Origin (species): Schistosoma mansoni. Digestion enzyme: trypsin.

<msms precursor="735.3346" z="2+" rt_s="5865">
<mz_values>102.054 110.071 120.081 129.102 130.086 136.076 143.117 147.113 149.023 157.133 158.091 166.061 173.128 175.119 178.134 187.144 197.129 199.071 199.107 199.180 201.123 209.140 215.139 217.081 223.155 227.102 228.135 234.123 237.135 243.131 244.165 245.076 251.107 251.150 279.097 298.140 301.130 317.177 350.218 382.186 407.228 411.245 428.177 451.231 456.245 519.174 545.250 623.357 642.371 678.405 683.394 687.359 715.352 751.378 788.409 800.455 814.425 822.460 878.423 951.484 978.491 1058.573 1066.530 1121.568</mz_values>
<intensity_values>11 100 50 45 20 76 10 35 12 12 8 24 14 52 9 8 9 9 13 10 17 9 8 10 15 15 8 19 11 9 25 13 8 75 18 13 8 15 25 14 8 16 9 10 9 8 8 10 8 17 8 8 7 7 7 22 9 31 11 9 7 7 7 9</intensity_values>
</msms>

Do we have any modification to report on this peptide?
Reportable modification: yes; cyclisation to pyroglutamate on the N-terminus.

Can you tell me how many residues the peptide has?
The peptide is 13 residues long.

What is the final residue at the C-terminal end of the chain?
It is arginine (R).

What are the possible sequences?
{"(pyro)-QEYDESGPGIVHR": 0.99}

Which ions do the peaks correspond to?
y1 +R 175.119
y3 +VH 411.245
y6 +PGI 678.405
y8 +SG 822.460
y10 +DE 1066.530
b4 519.174
y1-NH3 158.091
IVH internal 350.218
Imm-E 102.054
Imm-H 110.071
Imm-Y 136.076